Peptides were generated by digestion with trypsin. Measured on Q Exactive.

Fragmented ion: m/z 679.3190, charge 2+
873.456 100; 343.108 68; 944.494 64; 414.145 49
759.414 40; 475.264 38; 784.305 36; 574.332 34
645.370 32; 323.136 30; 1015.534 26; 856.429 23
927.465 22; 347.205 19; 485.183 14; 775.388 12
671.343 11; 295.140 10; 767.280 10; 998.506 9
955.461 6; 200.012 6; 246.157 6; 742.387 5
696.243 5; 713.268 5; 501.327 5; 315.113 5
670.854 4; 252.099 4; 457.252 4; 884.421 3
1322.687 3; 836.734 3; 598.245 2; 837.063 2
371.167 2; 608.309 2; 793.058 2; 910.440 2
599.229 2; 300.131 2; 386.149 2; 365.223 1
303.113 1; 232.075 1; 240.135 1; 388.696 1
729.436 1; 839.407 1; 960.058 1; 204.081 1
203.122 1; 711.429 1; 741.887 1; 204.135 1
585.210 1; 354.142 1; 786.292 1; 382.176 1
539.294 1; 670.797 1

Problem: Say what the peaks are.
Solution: 873.456: y8, 343.108: b3, 944.494: y9, 414.145: b4, 759.414: y7, 475.264: y4, 784.305: b8, 574.332: y5, 645.370: y6, 1015.534: y10, 856.429: y8-NH3, 927.465: y9-NH3, 347.205: y3, 485.183: b5, 767.280: b8-NH3, 998.506: y10-NH3, 246.157: y2, 742.387: y7-NH3, 696.243: b7-NH3, 713.268: b7, 315.113: a3, 457.252: y4-H2O, 371.167: internal AANN, 599.229: b6, 300.131: internal ANN, 386.149: a4, 303.113: internal AC(cam)A, 232.075: internal AC(cam), 204.081: internal AC(cam)-CO

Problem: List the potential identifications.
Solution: {"(pyro)-QAC(cam)AANNAVQTAR": 0.99}

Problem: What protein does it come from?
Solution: Phosphoglucomutase (FUT82_03595, A0AAE6IRY7, Treponema phagedenis), residues 167 to 179 (not unique: other genes encoding it, 1).

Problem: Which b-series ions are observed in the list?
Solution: b3, b4, b5, b6, b7 and b8.

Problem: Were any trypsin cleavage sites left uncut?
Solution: None were missed.

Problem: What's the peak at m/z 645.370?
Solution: The peak at m/z 645.370 is y6: the last 6 residues (AVQTAR), charge 1+.